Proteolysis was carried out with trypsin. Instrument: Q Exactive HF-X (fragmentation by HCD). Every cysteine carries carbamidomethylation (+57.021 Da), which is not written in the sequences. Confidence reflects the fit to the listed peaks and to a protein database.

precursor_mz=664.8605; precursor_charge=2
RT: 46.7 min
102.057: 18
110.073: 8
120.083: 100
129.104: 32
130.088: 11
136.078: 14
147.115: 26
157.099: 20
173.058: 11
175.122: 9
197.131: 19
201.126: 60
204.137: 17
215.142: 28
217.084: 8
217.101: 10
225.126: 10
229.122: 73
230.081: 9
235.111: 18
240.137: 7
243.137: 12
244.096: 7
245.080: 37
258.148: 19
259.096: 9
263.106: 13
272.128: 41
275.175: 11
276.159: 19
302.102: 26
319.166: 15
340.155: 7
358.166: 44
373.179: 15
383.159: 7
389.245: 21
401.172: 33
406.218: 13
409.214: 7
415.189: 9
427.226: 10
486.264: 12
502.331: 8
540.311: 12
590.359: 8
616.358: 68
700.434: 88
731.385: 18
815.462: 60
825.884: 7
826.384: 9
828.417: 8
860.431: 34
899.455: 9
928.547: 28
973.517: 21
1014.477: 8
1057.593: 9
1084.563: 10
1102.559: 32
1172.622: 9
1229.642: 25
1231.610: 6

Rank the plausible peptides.
VGDEIDPTLIEK [very strong]

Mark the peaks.
* 147.115 = y1+
* 276.159 = y2+
* 389.245 = y3+
* 502.331 = y4+
* 700.434 = y6+
* 815.462 = y7+
* 928.547 = y8+
* 1057.593 = y9+
* 1172.622 = y10+
* 1229.642 = y11+
* 157.099 = b2+
* 272.128 = b3+
* 401.172 = b4+
* 130.088 = y1-NH3+
* 258.148 = y2-H2O+
* 383.159 = b4-H2O+
* 129.104 = a2+
* 373.179 = a4+
* 302.102 = int(GDE)
* 415.189 = int(GDEI)
* 427.226 = int(IDPT)
* 102.057 = imm(E)
Another precursor seems to contribute: VEEIEDPLMQK (2+, m/z 665.84): b2+ 229.122, y2+ 275.175, b3+ 358.166, y3+ 406.218, y5+ 616.358, y6+ 731.385, y7+ 860.431, y8+ 973.517, y9+ 1102.559, y10+ 1231.610